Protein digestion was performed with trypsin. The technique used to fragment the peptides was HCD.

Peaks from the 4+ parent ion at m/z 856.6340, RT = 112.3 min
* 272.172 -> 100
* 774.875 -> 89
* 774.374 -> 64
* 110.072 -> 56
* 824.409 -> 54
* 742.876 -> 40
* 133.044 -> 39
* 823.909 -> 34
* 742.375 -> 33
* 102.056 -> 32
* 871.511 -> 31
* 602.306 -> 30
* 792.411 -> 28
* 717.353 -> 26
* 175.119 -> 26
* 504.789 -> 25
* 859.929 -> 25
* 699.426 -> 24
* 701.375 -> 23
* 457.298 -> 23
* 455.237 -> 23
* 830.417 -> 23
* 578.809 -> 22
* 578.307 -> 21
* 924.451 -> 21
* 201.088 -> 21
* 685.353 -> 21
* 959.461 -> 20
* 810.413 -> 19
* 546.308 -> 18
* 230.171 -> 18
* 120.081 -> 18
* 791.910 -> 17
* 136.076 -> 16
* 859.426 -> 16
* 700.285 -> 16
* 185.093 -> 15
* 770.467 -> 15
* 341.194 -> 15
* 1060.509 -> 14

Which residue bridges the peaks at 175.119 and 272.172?
That is a gap of 97.053, so it matches proline (P) (residue mass 97.053).

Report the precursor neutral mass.
In daltons, 3422.507, from (m/z − 1.00728) × 4.

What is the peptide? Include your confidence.
[TMT6plex]-NIIEATHM[Oxidation]YDNVAEAC[Carbamidomethyl]STTEEVFNS[Phospho]PR
Posterior probability: 0.99

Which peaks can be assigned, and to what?
102.056 E immonium, 110.072 H immonium, 120.081 F immonium, 133.044 C(cam) immonium, 136.076 Y immonium, 175.119 y1, 201.088 internal-EA, 230.171 whole tag, 272.172 y2, 341.194 y3-H3PO4, 455.237 y4-H3PO4, 457.298 b2, 504.789 b7++, 578.307 b8++, 578.809 b8++ isotope, 602.306 y5-H3PO4, 699.426 b4, 700.285 y5, 701.375 y6-H3PO4, 717.353 b10++, 770.467 b5, 774.374 b11++, 774.875 b11++ isotope, 823.909 b12++, 824.409 b12++ isotope, 830.417 y7-H3PO4, 859.426 b13++, 859.929 b13++ isotope, 871.511 b6, 959.461 b15++, 1060.509 y9-H3PO4

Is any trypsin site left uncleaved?
None.

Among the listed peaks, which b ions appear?
b2, b4, b5, b6, b7, b8, b10, b11, b12, b13 and b15.